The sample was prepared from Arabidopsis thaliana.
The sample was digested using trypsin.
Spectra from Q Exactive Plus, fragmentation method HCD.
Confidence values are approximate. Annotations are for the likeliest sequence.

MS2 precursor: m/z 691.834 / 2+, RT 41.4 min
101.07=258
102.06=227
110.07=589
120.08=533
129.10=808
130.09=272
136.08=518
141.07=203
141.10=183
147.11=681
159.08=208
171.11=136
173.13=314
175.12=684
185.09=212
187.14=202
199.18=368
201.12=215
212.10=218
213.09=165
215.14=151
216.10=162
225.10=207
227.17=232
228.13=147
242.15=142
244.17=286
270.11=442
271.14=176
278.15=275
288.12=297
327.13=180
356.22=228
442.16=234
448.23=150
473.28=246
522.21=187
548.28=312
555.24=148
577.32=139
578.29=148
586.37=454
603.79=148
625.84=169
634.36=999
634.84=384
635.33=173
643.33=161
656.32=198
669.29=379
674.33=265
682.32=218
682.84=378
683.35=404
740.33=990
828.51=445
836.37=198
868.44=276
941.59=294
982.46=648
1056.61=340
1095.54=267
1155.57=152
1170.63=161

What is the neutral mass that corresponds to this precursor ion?
1381.653 Da. Working: subtract the proton mass 1.00728 from the m/z, then multiply by 2.

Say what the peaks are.
y1+	147.11
y2+	278.15
y4+	522.21
y5+	669.29
y6+	740.33
y7+	982.46
y8+	1095.54
y8++	548.28
y10++	656.32
b2+	159.08
b3+	288.12
b5+	643.33
y1-H2O+	129.10
y1-NH3+	130.09
y9-H2O++	603.79
b2-H2O+	141.07
b3-H2O+	270.11
p-H2O++	682.84
Imm-E	102.06
Imm-F	120.08

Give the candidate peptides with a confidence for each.
ASELK[GG]AFDEMK - almost certain

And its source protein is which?
Probable 2-oxoacid dependent dioxygenase (GSL-OH, Q9SKK4), residues 8 to 18; the same sequence is also encoded elsewhere (other genes: 2).

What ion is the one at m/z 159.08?
m/z 159.08 is labelled b2+, which refers to the first 2 residues (AS), charge 1+.

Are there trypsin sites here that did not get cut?
No, none.